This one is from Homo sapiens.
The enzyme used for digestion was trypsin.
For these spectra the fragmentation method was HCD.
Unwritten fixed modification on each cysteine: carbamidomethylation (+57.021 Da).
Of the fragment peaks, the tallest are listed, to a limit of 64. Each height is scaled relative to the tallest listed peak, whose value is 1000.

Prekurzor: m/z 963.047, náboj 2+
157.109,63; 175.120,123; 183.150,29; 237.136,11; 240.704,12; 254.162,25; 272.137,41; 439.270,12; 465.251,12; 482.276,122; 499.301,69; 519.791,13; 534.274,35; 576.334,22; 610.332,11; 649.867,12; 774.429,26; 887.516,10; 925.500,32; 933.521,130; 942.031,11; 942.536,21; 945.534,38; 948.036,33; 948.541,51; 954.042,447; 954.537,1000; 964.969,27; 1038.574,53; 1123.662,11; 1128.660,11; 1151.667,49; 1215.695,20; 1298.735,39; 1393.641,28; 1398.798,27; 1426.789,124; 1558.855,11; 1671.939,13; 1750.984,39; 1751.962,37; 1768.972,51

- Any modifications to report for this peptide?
  Nope.

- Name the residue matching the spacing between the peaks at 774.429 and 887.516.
  Here the gap is 113.087, a match for leucine or isoleucine (L/I) with its residue mass of 113.084.

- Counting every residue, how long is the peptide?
  Length: 17 residues.

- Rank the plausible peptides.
  - RPISQQSGAIIFQPINR: almost certain

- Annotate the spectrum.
  157.109  y1-18
175.120  y1
237.136  b2-17
254.162  b2
272.137  y2-17
482.276  y4-17
499.301  y4
519.791  b10^2
576.334  b11^2
610.332  y5-17
649.867  b12^2
774.429  y6
887.516  y7
925.500  b9
954.042  parent-18^2
954.537  parent-17^2
1038.574  b10
1123.662  a11
1128.660  y10
1151.667  b11
1215.695  y11
1298.735  b12
1398.798  a13
1426.789  b13
1558.855  y14
1671.939  y15
1750.984  b16
1751.962  y16-17
1768.972  y16

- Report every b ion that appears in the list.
  b2, b9, b10, b11, b12, b13 and b16.

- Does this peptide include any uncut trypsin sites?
  No.

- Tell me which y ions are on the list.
  y1, y4, y6, y7, y10, y11, y14, y15 and y16.